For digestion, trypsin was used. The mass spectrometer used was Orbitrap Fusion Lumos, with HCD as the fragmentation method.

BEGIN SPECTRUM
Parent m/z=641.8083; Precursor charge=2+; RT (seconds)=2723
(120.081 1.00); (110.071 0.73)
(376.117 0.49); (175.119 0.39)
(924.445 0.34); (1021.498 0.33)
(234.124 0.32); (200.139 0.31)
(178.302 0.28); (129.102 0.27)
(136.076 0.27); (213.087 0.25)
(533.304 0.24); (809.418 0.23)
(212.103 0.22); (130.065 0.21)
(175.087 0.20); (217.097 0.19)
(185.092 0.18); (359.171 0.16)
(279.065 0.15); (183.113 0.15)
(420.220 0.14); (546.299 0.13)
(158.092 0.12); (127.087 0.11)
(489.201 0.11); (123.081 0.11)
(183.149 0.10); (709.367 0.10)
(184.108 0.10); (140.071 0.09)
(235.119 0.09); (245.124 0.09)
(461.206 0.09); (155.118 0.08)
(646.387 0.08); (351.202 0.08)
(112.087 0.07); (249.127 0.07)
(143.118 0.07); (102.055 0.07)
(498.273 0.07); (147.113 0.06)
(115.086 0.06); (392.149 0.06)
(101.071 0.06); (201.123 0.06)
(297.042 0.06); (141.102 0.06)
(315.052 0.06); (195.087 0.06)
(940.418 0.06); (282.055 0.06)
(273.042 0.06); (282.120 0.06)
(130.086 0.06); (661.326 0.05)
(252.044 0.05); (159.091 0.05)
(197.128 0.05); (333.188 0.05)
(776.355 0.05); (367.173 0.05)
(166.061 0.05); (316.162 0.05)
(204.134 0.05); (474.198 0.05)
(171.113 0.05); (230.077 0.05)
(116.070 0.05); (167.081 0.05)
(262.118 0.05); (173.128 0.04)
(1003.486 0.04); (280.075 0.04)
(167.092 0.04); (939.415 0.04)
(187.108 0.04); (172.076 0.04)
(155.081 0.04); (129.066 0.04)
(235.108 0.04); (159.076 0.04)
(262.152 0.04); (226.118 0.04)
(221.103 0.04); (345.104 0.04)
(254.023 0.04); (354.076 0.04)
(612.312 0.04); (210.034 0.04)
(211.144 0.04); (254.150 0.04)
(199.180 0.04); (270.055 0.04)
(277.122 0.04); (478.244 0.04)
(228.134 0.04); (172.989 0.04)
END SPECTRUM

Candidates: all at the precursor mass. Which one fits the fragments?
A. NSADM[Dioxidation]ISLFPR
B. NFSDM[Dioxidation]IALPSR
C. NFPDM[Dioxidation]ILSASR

C. Count of matched b and y ions: 1 for A, 4 for B and 12 for C.

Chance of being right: 0.90
Annotated peaks: 175.119 -> y1, 262.152 -> y2, 333.188 -> y3, 420.220 -> y4, 533.304 -> y5, 646.387 -> y6, 809.418 -> y7, 924.445 -> y8, 1021.498 -> y9, 262.118 -> b2, 359.171 -> b3, 474.198 -> b4, 158.092 -> y1-17, 245.124 -> y2-17, 316.162 -> y3-17, 1003.486 -> y9-18, 234.124 -> a2, 376.117 -> internal PDM[Dioxidation], 392.149 -> internal DM[Dioxidation]I, 489.201 -> internal PDM[Dioxidation]I, 112.087 -> imm(R-17), 120.081 -> imm(F)